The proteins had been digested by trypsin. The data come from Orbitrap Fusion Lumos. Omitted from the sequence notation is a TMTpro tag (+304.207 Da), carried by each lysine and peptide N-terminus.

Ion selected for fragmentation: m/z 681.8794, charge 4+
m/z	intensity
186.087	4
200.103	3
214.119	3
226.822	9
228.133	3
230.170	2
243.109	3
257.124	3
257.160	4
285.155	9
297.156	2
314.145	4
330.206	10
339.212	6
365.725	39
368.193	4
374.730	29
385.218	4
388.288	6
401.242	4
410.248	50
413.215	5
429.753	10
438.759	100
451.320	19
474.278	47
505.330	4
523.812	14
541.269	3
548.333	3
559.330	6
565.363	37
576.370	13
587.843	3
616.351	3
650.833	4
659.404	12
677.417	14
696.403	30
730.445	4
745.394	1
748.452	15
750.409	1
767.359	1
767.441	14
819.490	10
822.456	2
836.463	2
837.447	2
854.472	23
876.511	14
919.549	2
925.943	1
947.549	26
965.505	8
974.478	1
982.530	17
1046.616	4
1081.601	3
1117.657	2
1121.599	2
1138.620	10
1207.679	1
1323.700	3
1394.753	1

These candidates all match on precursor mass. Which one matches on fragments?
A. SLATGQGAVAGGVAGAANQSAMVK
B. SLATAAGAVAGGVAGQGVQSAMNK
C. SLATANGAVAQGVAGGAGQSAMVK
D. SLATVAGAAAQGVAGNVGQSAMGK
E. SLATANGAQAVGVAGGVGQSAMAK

Answer: B (SLATAAGAVAGGVAGQGVQSAMNK).

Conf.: confident
Ions assigned: 451.320 is y1 +K, 565.363 is y2 +N, 696.403 is y3 +M, 767.441 is y4 +A, 854.472 is y5 +S, 982.530 is y6 +Q, 1081.601 is y7 +V, 1138.620 is y8 +G, 1323.700 is y10 +GQ, 505.330 is b2 +SL, 576.370 is b3 +A, 677.417 is b4 +T, 748.452 is b5 +A, 819.490 is b6 +A, 876.511 is b7 +G, 947.549 is b8 +A, 1046.616 is b9 +V, 1117.657 is b10 +A, 548.333 is y2-NH3, 750.409 is y4-NH3, 836.463 is y5-H2O, 837.447 is y5-NH3, 965.505 is y6-NH3, 1121.599 is y8-NH3, 659.404 is b4-H2O, 730.445 is b5-H2O, 919.549 is a8, 186.087 is internal-GQ, 200.103 is internal-AAG, 214.119 is internal-GGV, 228.133 is internal-VQ, 243.109 is internal-GQG, 257.124 is internal-AGQ, 285.155 is internal-QGV, 314.145 is internal-AGQG, 413.215 is internal-QGVQ